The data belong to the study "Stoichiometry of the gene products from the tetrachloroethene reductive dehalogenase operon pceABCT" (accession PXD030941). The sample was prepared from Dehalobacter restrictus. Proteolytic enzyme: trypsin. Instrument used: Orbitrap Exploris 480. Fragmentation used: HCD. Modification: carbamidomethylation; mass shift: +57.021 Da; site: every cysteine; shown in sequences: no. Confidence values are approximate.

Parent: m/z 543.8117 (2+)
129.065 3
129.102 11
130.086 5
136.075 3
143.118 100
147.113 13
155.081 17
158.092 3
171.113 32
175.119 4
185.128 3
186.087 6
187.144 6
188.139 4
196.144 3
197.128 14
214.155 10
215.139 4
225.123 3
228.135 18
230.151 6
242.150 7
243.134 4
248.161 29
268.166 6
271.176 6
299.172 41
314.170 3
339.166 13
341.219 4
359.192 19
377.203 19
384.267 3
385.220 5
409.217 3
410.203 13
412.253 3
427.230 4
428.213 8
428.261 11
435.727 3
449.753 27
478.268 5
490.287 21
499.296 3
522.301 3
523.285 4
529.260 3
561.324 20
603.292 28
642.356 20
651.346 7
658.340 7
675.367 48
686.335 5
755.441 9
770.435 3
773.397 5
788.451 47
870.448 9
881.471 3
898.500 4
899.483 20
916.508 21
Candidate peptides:
1. GLQINALETK (99%)
Mods: none; Bond coverage: 8 of 9; From protein: Lysine--tRNA ligase (lysS, A0A857DGK2); Location: 342-351; Taxon: Dehalobacter restrictus; Neutral mass: 1085.609 Da; Order taken from the database: G1-L2
Marked peaks: {"a2": 143.118, "y6": 675.367, "y7": 788.451, "b3": 299.172, "b2": 171.113, "y2": 248.161, "y8-H2O 2+": 449.753, "y4": 490.287, "y8": 916.508, "y8-NH3": 899.483, "y5": 561.324, "y3-H2O": 359.192, "y3": 377.203, "internal-IN": 228.135, "y1": 147.113, "y1-H2O": 129.102, "internal-LQ-CO": 214.155, "internal-NALE": 428.213, "internal-LQ": 242.150, "y6-NH3": 658.340, "internal-NA": 186.087, "a3": 271.176, "y2-H2O": 230.151, "y1-NH3": 130.086, "y8-H2O": 898.500, "internal-LE-CO": 215.139, "internal-QINA": 427.230, "internal-LE": 243.134, "internal-LE-H2O": 225.123, "y7-H2O": 770.435, "internal-AL": 185.128, "b4": 412.253, "internal-ALE": 314.170, "internal-NA-CO": 158.092}